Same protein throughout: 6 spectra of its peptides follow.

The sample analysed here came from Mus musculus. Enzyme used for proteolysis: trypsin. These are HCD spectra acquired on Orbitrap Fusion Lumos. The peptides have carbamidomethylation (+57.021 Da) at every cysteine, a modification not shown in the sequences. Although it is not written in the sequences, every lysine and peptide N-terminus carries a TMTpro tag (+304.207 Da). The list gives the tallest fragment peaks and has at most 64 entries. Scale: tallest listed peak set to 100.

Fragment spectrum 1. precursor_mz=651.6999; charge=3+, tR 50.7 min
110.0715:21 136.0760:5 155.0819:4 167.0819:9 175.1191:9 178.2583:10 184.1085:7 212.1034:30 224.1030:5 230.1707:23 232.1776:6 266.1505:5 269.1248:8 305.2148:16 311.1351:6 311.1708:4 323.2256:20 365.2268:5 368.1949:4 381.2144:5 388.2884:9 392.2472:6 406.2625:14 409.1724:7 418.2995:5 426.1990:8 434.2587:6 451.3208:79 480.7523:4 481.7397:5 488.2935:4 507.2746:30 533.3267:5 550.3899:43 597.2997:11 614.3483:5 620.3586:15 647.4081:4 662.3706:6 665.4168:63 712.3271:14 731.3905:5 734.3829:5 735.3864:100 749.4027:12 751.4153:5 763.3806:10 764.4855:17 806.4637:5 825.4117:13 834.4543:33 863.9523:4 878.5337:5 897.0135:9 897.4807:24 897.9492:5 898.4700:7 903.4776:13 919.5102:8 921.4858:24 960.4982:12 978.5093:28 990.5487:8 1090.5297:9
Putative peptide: SDIDVSGPNVDVK
Reliability: 99%
Annotation: 451.3208 y1, 550.3899 y2, 665.4168 y3, 764.4855 y4, 878.5337 y5, 488.2935 y6++, 392.2472 b1, 507.2746 b2, 620.3586 b3, 735.3864 b4, 834.4543 b5, 921.4858 b6, 978.5093 b7, 647.4081 y3-H2O, 903.4776 b6-H2O, 960.4982 b7-H2O, 806.4637 a5, 155.0819 GP internal, 184.1085 PN-CO internal, 212.1034 PN internal, 269.1248 GPN internal, 311.1708 PNV internal, 368.1949 GPNV internal, 426.1990 PNVD internal, 305.2148 whole tag

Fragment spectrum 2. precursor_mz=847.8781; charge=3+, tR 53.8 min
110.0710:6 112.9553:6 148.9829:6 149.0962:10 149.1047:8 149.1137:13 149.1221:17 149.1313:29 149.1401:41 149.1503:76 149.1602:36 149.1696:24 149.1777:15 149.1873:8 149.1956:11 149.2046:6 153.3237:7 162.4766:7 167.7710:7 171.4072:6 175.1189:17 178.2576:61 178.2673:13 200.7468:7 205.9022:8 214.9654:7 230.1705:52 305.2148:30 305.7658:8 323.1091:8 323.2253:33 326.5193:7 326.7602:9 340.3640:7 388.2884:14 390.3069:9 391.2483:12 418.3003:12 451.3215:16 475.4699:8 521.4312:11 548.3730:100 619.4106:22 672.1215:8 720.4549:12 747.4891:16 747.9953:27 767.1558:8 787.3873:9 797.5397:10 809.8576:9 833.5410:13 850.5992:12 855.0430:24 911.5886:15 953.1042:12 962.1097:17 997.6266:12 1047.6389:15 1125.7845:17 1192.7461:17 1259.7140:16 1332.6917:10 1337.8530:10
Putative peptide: LKKPDVDITAPK
Reliability: 99%
Annotation: 451.3215 y1, 548.3730 y2, 619.4106 y3, 720.4549 y4, 833.5410 y5, 1047.6389 y7, 1259.7140 y9, 418.3003 b1, 850.5992 b2, 747.9953 b5++, 855.0430 b7++, 911.5886 b8++, 962.1097 b9++, 997.6266 b10++, 953.1042 b9-H2O++, 390.3069 a1, 305.2148 whole tag

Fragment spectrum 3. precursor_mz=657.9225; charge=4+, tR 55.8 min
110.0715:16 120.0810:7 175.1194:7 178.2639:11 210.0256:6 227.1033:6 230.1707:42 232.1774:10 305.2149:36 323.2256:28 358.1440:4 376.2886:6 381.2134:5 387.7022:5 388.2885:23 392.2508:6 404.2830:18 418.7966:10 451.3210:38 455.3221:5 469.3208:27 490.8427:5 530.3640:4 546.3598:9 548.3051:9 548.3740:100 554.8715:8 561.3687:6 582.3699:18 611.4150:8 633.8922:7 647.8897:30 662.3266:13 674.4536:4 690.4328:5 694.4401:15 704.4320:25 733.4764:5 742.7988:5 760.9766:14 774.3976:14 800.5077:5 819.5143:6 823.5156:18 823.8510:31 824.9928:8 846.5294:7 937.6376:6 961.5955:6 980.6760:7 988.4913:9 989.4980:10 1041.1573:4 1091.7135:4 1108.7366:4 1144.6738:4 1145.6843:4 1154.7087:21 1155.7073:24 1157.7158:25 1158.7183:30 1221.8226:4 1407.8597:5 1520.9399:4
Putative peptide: VKTPEMIIQKPK
Reliability: 99%
Annotation: 451.3210 y1, 548.3740 y2, 980.6760 y3, 490.8427 y3++, 1108.7366 y4, 554.8715 y4++, 1221.8226 y5, 611.4150 y5++, 733.4764 y7++, 846.5294 y9++, 404.2830 b1, 418.7966 b2++, 937.6376 b3, 469.3208 b3++, 582.3699 b5++, 647.8897 b6++, 1407.8597 b7, 704.4320 b7++, 1520.9399 b8, 760.9766 b8++, 1041.1573 b10++, 694.4401 b10+++, 530.3640 y2-H2O, 1091.7135 y4-NH3, 546.3598 y4-NH3++, 376.2886 a1, 227.1033 PE internal, 358.1440 PEM internal, 561.3687 QK internal, 674.4536 IQK internal, 305.2149 whole tag

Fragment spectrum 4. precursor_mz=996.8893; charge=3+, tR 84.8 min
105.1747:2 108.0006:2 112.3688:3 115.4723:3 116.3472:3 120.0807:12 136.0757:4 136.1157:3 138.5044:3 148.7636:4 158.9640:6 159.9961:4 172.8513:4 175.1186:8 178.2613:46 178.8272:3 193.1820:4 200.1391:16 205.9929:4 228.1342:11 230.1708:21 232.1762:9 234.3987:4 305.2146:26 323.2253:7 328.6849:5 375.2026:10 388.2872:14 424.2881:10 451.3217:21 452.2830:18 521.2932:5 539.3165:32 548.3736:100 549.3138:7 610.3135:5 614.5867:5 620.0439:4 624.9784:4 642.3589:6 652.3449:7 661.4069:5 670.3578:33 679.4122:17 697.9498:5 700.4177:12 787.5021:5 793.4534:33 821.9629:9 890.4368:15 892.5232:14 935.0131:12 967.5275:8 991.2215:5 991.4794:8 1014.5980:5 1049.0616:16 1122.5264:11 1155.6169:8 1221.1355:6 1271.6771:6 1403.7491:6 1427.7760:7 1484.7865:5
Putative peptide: FSMPSLKGEGPELDVNMPK
Reliability: 99%
Annotation: 451.3217 y1, 548.3736 y2, 679.4122 y3, 793.4534 y4, 892.5232 y5, 1403.7491 y10, 452.2830 b1, 539.3165 b2, 670.3578 b3, 967.5275 b6, 700.4177 b7++, 821.9629 b10++, 935.0131 b12++, 1049.0616 b14++, 1155.6169 b16++, 1221.1355 b17++, 661.4069 y3-H2O, 652.3449 b3-H2O, 424.2881 a1, 642.3589 a3, 991.2215 precursor-NH3+++, 787.5021 PSLKG internal, 120.0807 immonium F, 305.2146 whole tag

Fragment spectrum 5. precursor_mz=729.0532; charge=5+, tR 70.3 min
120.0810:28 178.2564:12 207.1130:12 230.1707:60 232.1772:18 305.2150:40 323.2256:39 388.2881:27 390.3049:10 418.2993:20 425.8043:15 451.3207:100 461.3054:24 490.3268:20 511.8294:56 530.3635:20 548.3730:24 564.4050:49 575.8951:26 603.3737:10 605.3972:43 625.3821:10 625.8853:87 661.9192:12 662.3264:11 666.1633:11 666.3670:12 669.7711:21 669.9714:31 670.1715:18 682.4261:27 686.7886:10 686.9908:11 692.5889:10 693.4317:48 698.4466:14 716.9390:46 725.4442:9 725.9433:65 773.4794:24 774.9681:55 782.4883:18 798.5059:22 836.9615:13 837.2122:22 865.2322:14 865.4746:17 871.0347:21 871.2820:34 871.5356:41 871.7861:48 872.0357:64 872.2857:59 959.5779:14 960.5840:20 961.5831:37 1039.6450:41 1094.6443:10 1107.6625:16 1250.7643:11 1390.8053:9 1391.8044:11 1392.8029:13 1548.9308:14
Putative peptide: IKGDLDISIPKPEGDLKGPK
Reliability: 99%
Annotation: 451.3207 y1, 548.3730 y2, 605.3972 y3, 575.8951 y5++, 661.9192 y7++, 1548.9308 y9, 774.9681 y9++, 1039.6450 y11++, 693.4317 y11+++, 418.2993 b1, 425.8043 b2++, 511.8294 b4++, 1250.7643 b6, 625.8853 b6++, 682.4261 b7++, 725.9433 b8++, 782.4883 b9++, 698.4466 b11+++, 530.3635 y2-H2O, 716.9390 b8-H2O++, 773.4794 b9-H2O++, 390.3049 a1, 305.2150 whole tag

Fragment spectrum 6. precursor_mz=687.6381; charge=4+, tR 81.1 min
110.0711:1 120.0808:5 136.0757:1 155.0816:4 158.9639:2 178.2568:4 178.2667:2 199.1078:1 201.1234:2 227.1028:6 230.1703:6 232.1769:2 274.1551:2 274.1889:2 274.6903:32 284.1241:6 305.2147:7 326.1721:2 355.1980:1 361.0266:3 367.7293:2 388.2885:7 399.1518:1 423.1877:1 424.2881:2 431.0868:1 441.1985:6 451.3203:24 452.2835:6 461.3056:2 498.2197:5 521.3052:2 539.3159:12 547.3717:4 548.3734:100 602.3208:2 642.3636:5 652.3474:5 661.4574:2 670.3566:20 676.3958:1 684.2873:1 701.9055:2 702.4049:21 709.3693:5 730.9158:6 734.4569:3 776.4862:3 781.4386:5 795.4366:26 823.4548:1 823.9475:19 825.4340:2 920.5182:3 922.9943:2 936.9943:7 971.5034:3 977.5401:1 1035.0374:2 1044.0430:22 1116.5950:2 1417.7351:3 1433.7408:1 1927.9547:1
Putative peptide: FSMPGFKGEGPEVDIPK
Reliability: 99%
Annotation: 451.3203 y1, 548.3734 y2, 274.6903 y2++, 661.4574 y3, 776.4862 y4, 452.2835 b1, 539.3159 b2, 670.3566 b3, 971.5034 b6, 702.4049 b7++, 730.9158 b8++, 795.4366 b9++, 823.9475 b10++, 936.9943 b12++, 1044.0430 b14++, 521.3052 b2-H2O, 652.3474 b3-H2O, 1035.0374 b14-H2O++, 424.2881 a1, 642.3636 a3, 155.0816 PG internal, 199.1078 PE-CO internal, 227.1028 PE internal, 284.1241 EGP internal, 326.1721 PEV internal, 441.1985 PEVD internal, 676.3958 KGEG internal, 734.4569 PGFK internal, 920.5182 PGFKGE internal, 120.0808 immonium F, 305.2147 whole tag

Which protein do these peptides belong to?
AHNAK nucleoprotein (Ahnak, E9Q616).